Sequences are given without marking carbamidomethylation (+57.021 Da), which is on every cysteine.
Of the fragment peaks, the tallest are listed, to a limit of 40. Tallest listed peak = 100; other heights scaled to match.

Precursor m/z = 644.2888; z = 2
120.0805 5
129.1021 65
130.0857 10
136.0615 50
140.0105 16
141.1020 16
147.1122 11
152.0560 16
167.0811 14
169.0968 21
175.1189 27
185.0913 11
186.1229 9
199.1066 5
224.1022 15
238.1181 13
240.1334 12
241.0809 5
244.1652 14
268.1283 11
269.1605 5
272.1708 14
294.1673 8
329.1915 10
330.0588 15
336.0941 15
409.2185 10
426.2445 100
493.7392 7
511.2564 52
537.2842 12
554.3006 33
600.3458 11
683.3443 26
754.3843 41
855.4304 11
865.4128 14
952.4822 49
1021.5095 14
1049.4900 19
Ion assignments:
175.1189	y1 +R
329.1915	y3 +PG
426.2445	y4 +P
554.3006	y5 +Q
683.3443	y6 +E
754.3843	y7 +A
855.4304	y8 +T
952.4822	y9 +P
169.0968	b2 +AP
336.0941	b3 +S[+79.9663]
409.2185	y4-NH3
1021.5095	y10-H3PO4
511.2564	y10-H3PO4^2
238.1181	b3-H3PO4
141.1020	a2
199.1066	internal PT
Call: APS[+79.9663]PTAEQPPGR
How sure: 99%
Mass error: -2.0 ppm
Matched intensity: 55%
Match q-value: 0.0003
Protein's organism: Mus musculus
Measured neutral mass: 1286.563 Da
Order taken from the database: A1-P2, P10-G11

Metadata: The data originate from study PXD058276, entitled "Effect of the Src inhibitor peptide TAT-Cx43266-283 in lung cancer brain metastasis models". The sample was obtained from Mus musculus. The study tests whether the Src inhibitor peptide TAT-Cx43266-283 acts against lung cancer brain metastasis, using cancer stem cells from the murine LLC lung cancer line in vitro and as intracranial implants in immunocompetent mice. Phosphoproteomics of cells or brain tumour tissue was used to find signalling pathways changed by the peptide. Recorded for this sample: extract: phosphopeptides (titanium dioxide enrichment). Proteolytic enzyme: trypsin. Acquisition instrument: Q Exactive.